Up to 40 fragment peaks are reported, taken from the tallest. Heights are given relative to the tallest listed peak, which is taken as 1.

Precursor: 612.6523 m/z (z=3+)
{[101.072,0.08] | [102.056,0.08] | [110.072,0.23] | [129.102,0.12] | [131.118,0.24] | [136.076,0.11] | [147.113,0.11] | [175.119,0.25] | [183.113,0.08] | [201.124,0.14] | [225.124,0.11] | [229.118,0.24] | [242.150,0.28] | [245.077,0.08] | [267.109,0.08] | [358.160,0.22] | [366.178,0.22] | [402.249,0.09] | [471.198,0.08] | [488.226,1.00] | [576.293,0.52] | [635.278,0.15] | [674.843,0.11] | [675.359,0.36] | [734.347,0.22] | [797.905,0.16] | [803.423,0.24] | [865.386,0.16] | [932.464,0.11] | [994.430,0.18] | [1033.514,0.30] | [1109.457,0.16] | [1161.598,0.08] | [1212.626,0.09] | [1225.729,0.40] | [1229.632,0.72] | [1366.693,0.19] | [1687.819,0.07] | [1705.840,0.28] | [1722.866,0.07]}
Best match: LQVEHPVTEQVC[+71.0371]QVR [0.90]
PTMs: propionamide on C12 | Precursor mass error: -0.5 ppm | Share of listed intensity explained: 56% | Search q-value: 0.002 | Species: Trypanosoma brucei | Neutral mass: 1834.935 Da
Assignments:
{[101.072,0.08] Imm-Q | [102.056,0.08] Imm-E | [110.072,0.23] Imm-H | [129.102,0.12] n/a | [131.118,0.24] n/a | [136.076,0.11] n/a | [147.113,0.11] n/a | [175.119,0.25] y1 | [183.113,0.08] VT-H2O internal | [201.124,0.14] VT internal | [225.124,0.11] b2-NH3 | [229.118,0.24] VE internal | [242.150,0.28] b2 | [245.077,0.08] n/a | [267.109,0.08] EH internal | [358.160,0.22] n/a | [366.178,0.22] VEH internal | [402.249,0.09] y3 | [471.198,0.08] n/a | [488.226,1.00] n/a | [576.293,0.52] y4 | [635.278,0.15] n/a | [674.843,0.11] y11-H2O++ | [675.359,0.36] y5 | [734.347,0.22] n/a | [797.905,0.16] y13++ | [803.423,0.24] y6 | [865.386,0.16] n/a | [932.464,0.11] y7 | [994.430,0.18] n/a | [1033.514,0.30] n/a | [1109.457,0.16] n/a | [1161.598,0.08] b10 | [1212.626,0.09] n/a | [1225.729,0.40] n/a | [1229.632,0.72] y10 | [1366.693,0.19] y11 | [1687.819,0.07] n/a | [1705.840,0.28] y14-NH3 | [1722.866,0.07] y14}

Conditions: Organism of origin: Trypanosoma brucei. Experimental condition: material: cells; time: bloodstream form. Proteolytic enzyme: trypsin. Instrument = Q Exactive. Note that fragments of known charge are reported as if singly charged.